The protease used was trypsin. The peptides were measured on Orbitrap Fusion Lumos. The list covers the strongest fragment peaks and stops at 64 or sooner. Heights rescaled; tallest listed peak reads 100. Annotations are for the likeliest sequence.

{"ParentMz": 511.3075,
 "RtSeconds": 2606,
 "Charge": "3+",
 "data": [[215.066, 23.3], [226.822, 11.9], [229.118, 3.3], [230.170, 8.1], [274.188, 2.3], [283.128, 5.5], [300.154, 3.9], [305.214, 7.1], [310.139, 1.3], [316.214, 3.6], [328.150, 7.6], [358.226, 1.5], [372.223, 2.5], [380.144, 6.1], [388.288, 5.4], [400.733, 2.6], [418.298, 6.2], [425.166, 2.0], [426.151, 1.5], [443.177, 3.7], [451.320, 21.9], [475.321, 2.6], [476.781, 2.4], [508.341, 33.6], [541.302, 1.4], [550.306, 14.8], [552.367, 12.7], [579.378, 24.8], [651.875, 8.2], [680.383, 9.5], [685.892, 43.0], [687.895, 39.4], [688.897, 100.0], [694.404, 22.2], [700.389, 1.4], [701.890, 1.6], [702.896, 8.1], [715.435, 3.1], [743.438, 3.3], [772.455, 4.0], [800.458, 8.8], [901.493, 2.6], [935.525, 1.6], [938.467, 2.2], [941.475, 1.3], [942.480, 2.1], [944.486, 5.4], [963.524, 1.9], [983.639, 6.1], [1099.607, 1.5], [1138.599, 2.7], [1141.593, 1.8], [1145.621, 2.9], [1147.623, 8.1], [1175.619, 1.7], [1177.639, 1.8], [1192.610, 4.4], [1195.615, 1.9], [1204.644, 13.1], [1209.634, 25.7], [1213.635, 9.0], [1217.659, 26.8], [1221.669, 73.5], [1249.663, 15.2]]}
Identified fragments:
mz,ion
305.214,tag ion
316.214,b3^2
372.223,b4-NH3^2
400.733,b5-NH3^2
418.298,b1
451.320,y1
475.321,b2
541.302,b7^2
552.367,y2
715.435,y3
743.438,b4-NH3
772.455,y4
800.458,b5-NH3
901.493,y5
963.524,b6-NH3
Leading candidate: (tmtpro)-LGREGYTK(tmtpro) (90%)
Mods: a TMTpro tag on the N-terminus and a TMTpro tag on K8
Molecular formula: C56[13C]14H116N14[15N]4O19
Mass error: -0.6 ppm
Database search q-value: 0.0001